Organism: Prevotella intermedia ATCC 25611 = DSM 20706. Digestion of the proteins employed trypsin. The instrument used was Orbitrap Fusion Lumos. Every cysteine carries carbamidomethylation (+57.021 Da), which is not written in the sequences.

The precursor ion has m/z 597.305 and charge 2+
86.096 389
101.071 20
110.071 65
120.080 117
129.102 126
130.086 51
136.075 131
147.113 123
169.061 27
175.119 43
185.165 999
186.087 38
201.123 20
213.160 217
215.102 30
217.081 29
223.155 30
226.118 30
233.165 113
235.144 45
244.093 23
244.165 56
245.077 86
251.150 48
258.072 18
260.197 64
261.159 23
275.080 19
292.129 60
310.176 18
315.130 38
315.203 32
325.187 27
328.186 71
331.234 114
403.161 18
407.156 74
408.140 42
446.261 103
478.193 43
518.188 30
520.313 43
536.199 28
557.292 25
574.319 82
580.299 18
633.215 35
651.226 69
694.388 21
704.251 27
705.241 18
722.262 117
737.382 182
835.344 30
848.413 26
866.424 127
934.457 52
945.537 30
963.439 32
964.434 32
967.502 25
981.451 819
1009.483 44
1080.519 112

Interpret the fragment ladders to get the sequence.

The neutral mass calculated from the precursor m/z 597.305 and charge 2+ is 1192.595 Da.

Series: y; read from: C-terminus; start: water plus a proton (19.018):
y1 147.113: +128.095 = K
y2 260.197: +113.084 = L/I
y3 331.234: +71.037 = A
y4 446.261: +115.027 = D
y5 574.319: +128.058 = Q
y6 737.382: +163.063 = Y
y7 866.424: +129.042 = E
y8 981.451: +115.027 = D
y9 1080.519: +99.068 = V
From the final y ion to the full peptide (MH+): 113.08 = L/I

b series from the N-terminal end, starting value H+ (1.007):
b2 213.160: +212.153 = a gap (could be L/I + V, in either order)
b3 328.186: +115.026 = D

Record: peptide LVDEYQDAIK, matched; mass 1192.598 Da, calculated. Note that the steps do not separate L from I.

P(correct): 0.99
Peak identities: imm L/I (86.10), imm Q (101.07), y1-H2O (129.10), y1-NH3 (130.09), imm Y (136.08), y1 (147.11), a2 (185.17), b2 (213.16), internal-VD (215.10), internal-DE-CO (217.08), internal-QD (244.09), internal-DE (245.08), y2 (260.20), internal-YQ (292.13), b3-H2O (310.18), internal-QDA (315.13), b3 (328.19), y3 (331.23), internal-YQD (407.16), internal-DEY (408.14), y4 (446.26), internal-YQDA (478.19), internal-DEYQ (536.20), y5-NH3 (557.29), y5 (574.32), y6 (737.38), y7-H2O (848.41), y7 (866.42), y8-H2O (963.44), y8-NH3 (964.43), y8 (981.45), y9 (1080.52)